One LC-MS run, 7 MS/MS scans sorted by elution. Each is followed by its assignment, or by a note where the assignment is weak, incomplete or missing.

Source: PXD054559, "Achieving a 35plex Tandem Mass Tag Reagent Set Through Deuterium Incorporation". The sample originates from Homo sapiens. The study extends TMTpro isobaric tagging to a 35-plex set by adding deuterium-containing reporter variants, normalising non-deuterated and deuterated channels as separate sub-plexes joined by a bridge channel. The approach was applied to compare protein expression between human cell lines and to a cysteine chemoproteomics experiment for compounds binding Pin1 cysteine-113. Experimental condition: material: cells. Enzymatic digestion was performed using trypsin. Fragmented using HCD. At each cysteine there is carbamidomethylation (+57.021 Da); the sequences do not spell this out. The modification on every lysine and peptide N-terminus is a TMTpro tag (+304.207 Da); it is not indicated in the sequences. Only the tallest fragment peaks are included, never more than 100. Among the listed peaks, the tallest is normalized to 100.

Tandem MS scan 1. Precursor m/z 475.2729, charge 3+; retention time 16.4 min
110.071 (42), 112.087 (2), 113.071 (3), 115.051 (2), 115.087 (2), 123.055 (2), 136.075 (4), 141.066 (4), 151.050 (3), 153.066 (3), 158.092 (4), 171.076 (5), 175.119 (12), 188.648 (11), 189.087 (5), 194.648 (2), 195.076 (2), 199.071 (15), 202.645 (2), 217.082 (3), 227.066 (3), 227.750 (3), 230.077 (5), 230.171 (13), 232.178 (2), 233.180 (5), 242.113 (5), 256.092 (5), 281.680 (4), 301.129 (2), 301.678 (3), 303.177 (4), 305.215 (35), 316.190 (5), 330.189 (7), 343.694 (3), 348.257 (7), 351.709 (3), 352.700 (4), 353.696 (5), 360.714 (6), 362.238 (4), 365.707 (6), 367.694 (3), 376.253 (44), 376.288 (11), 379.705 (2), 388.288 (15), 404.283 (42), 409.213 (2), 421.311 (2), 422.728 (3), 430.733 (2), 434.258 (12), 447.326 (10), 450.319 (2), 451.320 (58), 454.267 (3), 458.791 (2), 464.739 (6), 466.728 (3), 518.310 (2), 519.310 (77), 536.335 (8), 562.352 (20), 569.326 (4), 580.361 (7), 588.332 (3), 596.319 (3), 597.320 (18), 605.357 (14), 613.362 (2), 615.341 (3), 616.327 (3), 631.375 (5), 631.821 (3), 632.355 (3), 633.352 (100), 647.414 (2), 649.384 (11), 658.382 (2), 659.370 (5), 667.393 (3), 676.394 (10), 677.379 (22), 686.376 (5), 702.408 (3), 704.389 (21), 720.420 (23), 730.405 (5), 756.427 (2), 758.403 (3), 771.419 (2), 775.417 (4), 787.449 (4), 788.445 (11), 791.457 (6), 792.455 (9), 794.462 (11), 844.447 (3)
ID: VDNAAS[-18.0106]EK
Estimated probability: 0.85
Modified residues: dehydration on S6
Explained intensity: 55%
Backbone bonds with an ion: 7 of 7
Neutral mass: 1422.797 Da
Labelled peaks:
113.071: int. AS[-18.0106]-CO
123.055: int. AS[-18.0106]-H2O
141.066: int. AS[-18.0106]
171.076: int. S[-18.0106]E-CO
199.071: int. S[-18.0106]E
230.077: int. DN
281.680: y2-H2O 2+
305.215: tag ion
316.190: y3-H2O 2+
351.709: y4-H2O 2+
360.714: y4 2+
376.288: a1
404.283: b1
451.320: y1
519.310: b2
562.352: y2-H2O
580.361: y2
605.357: a3
615.341: b3-H2O
616.327: b3-NH3
631.375: y3-H2O
632.355: y3-NH3
633.352: b3
649.384: y3
676.394: a4
686.376: b4-H2O
702.408: y4-H2O
704.389: b4
720.420: y4
758.403: b5-NH3
791.457: y5
844.447: b6

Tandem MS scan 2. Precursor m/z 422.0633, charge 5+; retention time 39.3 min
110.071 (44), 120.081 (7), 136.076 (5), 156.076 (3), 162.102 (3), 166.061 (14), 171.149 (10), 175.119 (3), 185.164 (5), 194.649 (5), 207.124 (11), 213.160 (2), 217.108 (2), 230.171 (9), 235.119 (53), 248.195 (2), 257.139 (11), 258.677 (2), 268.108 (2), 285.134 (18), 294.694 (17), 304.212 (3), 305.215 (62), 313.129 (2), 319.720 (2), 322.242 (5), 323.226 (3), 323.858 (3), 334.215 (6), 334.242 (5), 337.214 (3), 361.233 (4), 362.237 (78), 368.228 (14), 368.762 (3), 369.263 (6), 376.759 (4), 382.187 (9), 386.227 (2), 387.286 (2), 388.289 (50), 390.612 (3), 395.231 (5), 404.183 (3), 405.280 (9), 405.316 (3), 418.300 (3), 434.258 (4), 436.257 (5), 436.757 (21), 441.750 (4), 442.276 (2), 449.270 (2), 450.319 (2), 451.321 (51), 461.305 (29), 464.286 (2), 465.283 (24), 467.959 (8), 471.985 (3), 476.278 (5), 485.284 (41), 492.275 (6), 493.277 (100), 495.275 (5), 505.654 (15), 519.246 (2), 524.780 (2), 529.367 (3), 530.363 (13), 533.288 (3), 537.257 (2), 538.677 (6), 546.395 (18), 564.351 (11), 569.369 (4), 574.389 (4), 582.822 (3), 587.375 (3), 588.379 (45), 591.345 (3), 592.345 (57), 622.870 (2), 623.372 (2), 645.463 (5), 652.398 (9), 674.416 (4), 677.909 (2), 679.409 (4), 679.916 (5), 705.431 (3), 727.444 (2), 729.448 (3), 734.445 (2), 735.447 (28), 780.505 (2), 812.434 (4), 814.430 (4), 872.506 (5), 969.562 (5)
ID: GMVLKPHFHK
Estimated probability: 0.99
Modified residues: only the fixed ones
Explained intensity: 72%
Backbone bonds with an ion: 9 of 9
Taxon: Homo sapiens
Neutral mass: 2105.280 Da
Labelled peaks:
110.071: imm. H
120.081: imm. F
185.164: int. VL-CO
207.124: int. PH-CO
213.160: int. VL
235.119: int. PH
257.139: int. HF-CO
285.134: int. HF
294.694: y2 2+
305.215: tag ion
323.858: y5 3+
334.242: a1
362.237: b1
368.228: y3 2+
382.187: int. PHF
436.757: y4 2+
451.321: y1
465.283: a2
467.959: y6 3+
485.284: y5 2+
493.277: b2
505.654: y7 3+
519.246: int. PHFH
530.363: int. KP
538.677: y8 3+
546.395: int. LK
564.351: a3
569.369: b5 2+
588.379: y2
592.345: b3
645.463: int. VLK
677.909: b7-NH3 2+
705.431: b4
735.447: y3
780.505: int. LKPH
872.506: y4
969.562: y5

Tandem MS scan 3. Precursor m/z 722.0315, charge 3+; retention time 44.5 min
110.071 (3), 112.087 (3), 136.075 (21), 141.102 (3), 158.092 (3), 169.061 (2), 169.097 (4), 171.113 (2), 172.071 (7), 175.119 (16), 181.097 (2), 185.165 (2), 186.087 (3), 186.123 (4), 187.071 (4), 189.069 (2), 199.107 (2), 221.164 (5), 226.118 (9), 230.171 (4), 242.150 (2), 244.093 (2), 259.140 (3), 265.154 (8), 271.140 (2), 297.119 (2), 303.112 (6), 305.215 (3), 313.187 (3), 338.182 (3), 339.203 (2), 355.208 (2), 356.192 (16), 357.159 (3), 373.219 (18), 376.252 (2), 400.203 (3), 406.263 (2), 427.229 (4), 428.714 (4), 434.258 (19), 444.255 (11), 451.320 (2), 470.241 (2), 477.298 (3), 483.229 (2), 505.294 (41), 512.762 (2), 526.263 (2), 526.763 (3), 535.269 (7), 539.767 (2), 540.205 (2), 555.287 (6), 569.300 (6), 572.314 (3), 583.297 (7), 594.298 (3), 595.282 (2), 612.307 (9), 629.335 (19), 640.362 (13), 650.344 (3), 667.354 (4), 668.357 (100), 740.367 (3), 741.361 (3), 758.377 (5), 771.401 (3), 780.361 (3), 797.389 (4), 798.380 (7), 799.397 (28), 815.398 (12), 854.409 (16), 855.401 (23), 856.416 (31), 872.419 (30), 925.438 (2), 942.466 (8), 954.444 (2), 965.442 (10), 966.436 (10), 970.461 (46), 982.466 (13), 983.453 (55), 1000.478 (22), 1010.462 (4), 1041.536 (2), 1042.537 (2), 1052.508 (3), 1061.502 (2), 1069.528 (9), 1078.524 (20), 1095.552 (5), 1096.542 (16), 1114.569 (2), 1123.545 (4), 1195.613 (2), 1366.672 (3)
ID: unknown
Neutral mass: 2163.073 Da

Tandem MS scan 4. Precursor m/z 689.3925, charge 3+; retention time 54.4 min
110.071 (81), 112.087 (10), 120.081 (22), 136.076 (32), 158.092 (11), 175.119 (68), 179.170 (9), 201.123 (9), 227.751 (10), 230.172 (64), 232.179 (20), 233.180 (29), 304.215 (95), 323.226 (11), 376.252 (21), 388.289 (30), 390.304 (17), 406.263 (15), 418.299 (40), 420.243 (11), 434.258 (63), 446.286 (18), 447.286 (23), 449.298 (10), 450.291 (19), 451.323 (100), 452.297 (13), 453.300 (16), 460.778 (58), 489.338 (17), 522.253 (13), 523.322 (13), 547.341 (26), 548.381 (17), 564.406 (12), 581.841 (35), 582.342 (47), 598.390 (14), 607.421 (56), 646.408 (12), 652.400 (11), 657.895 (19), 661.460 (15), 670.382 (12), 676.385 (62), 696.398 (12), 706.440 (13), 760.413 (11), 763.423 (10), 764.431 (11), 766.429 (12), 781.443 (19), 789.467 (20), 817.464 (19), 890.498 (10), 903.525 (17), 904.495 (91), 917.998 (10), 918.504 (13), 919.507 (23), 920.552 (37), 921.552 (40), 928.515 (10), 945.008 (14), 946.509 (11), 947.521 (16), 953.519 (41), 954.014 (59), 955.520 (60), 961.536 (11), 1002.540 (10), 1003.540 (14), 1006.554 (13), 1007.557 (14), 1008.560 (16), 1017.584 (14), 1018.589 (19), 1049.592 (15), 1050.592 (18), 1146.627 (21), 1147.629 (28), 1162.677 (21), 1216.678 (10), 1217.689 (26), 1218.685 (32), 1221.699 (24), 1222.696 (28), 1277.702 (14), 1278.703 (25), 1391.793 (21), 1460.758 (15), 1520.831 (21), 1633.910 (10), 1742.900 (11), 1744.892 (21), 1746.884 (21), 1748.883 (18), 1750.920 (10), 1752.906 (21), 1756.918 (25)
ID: no peptide assigned
Neutral mass: 2065.156 Da

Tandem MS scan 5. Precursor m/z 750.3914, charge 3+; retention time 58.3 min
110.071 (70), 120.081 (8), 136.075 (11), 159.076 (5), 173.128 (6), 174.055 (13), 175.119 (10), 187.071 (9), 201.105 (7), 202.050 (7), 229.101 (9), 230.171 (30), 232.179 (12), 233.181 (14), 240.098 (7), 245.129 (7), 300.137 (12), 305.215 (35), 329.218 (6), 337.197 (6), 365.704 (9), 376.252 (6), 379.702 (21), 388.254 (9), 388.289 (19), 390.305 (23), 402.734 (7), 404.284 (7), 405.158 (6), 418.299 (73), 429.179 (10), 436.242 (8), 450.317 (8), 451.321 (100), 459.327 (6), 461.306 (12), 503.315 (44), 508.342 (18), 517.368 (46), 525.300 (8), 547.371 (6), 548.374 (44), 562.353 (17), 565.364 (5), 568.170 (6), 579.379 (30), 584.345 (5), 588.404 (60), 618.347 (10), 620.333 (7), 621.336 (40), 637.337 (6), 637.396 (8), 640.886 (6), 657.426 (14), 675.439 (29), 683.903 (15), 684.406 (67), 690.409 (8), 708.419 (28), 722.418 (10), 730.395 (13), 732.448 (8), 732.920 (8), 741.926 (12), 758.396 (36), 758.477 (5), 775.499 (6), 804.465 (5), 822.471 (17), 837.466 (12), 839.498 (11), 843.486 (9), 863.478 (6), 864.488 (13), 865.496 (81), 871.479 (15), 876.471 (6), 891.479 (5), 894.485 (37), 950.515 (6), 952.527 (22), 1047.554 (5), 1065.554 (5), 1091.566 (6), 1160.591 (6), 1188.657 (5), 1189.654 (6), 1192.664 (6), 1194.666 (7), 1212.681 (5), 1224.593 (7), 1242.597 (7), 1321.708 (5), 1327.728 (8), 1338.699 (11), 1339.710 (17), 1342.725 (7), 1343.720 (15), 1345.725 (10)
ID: IVASM[+15.9949]W[+31.9898]DSLGEEQK
Estimated probability: 0.85
Modified residues: oxidation on M5 and dioxidation on W6
Explained intensity: 35%
Backbone bonds with an ion: 11 of 13
Neutral mass: 2248.152 Da
Labelled peaks:
305.215: tag ion
390.305: a1
418.299: b1
451.321: y1
517.368: b2
562.353: y2-NH3
568.170: int. SM[+15.9949]W[+31.9898]D
579.379: y2
588.404: b3
657.426: b4-H2O
675.439: b4
690.409: y3-H2O
708.419: y3
758.477: b5-CH4SO
804.465: b5-H2O
822.471: b5
837.466: y4
876.471: y5-H2O
894.485: y5
1091.566: b7-CH4SO
1224.593: b8-H2O
1242.597: b8

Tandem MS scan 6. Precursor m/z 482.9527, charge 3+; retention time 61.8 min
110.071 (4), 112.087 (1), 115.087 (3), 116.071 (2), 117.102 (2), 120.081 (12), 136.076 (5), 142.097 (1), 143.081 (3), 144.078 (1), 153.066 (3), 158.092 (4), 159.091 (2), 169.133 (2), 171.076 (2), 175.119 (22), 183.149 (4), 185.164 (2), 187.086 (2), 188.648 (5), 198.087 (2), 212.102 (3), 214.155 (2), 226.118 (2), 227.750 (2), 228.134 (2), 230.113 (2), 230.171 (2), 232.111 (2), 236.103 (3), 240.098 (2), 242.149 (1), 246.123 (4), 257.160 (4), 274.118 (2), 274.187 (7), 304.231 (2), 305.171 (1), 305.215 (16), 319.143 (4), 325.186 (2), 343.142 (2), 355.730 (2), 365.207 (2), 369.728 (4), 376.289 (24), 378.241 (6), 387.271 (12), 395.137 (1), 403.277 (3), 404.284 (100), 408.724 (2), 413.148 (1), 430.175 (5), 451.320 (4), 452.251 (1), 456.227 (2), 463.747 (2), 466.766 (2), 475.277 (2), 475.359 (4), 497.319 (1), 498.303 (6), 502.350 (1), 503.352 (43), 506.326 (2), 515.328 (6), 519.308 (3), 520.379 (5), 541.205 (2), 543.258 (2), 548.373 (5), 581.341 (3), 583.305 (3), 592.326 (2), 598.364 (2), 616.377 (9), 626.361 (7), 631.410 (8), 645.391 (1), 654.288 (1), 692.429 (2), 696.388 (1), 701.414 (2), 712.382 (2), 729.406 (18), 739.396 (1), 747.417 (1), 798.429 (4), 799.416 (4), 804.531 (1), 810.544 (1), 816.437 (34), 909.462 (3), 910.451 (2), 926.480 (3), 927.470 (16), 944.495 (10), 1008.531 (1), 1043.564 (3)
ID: unassigned
Neutral mass: 1445.836 Da

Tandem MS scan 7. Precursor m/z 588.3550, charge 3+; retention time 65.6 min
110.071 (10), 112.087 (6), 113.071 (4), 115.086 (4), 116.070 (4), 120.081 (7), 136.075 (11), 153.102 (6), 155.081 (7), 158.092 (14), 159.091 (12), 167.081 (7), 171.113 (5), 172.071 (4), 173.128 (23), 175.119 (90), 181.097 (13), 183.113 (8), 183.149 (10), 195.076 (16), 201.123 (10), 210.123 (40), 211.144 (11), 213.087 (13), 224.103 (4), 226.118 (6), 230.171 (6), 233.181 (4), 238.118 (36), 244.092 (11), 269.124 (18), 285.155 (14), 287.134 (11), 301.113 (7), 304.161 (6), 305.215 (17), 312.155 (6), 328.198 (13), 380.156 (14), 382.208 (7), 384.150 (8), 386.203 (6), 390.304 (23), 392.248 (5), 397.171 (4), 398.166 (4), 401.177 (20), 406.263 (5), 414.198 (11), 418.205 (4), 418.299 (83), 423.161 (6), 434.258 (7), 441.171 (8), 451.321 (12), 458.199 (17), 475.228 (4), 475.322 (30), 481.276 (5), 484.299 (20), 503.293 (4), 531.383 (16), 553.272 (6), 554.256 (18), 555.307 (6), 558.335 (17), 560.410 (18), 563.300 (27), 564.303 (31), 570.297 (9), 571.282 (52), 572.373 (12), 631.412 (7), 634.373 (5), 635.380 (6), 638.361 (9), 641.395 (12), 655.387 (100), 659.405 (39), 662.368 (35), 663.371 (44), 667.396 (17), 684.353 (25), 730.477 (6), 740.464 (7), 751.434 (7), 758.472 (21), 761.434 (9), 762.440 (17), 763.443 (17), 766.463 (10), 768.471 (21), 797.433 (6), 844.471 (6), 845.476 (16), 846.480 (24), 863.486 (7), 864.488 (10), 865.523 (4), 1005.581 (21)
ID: LPGSVGT[-18.0106]PLPGVQVR
Estimated probability: 0.85
Modified residues: dehydration on T7
Explained intensity: 39%
Backbone bonds with an ion: 9 of 14
Taxon: Homo sapiens
Neutral mass: 1762.043 Da
Labelled peaks:
112.087: imm. R-NH3
158.092: y1-NH3
175.119: y1
238.118: int. GT[-18.0106]P
285.155: int. GVQ
305.215: tag ion
328.198: y6 2+
382.208: int. PGVQ
390.304: a1
418.299: b1
481.276: int. PGVQV
503.293: y10 2+
558.335: y5
572.373: b3
631.412: a4
638.361: y6-NH3
641.395: b4-H2O
655.387: y6
659.405: b4
730.477: a5
740.464: b5-H2O
758.472: b5
768.471: y7
865.523: y8
1005.581: y10